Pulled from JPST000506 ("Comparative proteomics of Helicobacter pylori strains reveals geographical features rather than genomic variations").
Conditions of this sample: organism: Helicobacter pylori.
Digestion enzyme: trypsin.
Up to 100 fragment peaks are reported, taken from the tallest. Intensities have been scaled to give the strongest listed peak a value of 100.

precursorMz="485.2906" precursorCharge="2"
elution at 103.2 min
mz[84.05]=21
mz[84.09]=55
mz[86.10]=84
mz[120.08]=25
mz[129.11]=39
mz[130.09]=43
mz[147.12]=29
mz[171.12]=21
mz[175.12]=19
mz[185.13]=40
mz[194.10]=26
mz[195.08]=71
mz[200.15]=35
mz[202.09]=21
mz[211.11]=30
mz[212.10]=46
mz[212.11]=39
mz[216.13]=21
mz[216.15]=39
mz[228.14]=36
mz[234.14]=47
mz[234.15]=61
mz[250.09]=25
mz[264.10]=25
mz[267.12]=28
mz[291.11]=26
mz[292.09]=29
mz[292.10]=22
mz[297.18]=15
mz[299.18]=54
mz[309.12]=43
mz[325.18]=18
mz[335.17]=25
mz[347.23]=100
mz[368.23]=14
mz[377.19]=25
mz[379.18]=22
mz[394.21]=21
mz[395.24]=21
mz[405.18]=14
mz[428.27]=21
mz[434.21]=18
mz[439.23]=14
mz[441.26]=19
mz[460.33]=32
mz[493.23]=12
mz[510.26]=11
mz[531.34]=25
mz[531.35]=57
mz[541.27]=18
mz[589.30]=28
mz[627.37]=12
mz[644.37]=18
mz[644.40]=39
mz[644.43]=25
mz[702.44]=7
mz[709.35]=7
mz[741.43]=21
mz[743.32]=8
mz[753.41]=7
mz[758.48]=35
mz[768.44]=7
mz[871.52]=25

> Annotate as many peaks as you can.
347.23 is y3; 531.35 is y5; 644.43 is y6; 758.48 is y7; 428.27 is y8(2+); 212.10 is b2; 439.23 is b4; 510.26 is b5; 195.08 is b2-17; 309.12 is b3-17; 493.23 is b5-17

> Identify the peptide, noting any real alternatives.
NPNIAILSK
Estimated confidence: high

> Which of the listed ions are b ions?
b2, b4 and b5.